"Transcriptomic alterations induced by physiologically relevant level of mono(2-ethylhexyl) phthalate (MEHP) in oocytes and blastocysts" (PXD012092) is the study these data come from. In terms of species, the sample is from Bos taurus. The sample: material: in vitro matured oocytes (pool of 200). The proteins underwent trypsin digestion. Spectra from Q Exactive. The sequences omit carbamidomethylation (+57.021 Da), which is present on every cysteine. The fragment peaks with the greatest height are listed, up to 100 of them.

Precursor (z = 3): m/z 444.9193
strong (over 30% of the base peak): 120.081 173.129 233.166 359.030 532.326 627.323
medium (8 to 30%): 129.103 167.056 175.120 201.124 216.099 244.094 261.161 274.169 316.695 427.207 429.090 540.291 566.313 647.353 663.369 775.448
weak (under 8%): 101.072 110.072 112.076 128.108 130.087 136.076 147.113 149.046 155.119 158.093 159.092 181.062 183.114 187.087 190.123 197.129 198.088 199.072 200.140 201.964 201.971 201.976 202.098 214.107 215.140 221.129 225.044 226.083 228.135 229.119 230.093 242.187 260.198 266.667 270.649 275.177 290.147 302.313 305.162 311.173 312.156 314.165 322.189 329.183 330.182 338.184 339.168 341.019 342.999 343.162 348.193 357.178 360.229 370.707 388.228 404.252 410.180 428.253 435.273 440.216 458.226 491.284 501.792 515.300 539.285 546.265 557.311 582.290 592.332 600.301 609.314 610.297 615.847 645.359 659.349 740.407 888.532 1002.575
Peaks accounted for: y1 +K at 147.113 | y2 +L at 260.198 | y4 +GS at 404.252 | y5 +S at 491.284 | y6 +T at 592.332 | y7 +A at 663.369 | b4 at 458.226 | y1-H2O at 129.103 | y1-NH3 at 130.087 | y2-H2O at 242.187 | y7-H2O at 645.359 | b3-H2O at 312.156 | b4-H2O at 440.216 | b5-H2O at 539.285 | a2 at 215.140 | immonium Q at 101.072
Proposed peptide: EISQVLATSGSLK [strong]
Mass error: +4.8 ppm
Explained intensity: 10%
Bonds covered: 7 of 12
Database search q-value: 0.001
Source protein: NACHT, LRR and PYD domains-containing protein 5 (NLRP5, Q647I9)
Taxon: Bos taurus
Precursor neutral mass: 1331.736 Da
Order not shown by the fragments: E1-Q4, V5-L6, G10-S11
Likely co-fragmented peptide: TVENIKDPLFR (3+, m/z 444.58): y1 at 175.120 | b2 at 201.124 | y2 at 322.189 | y3 at 435.273 | y4 at 532.326 | y5 at 647.353 | y6 at 775.448 | y7 at 888.532 | y8 at 1002.575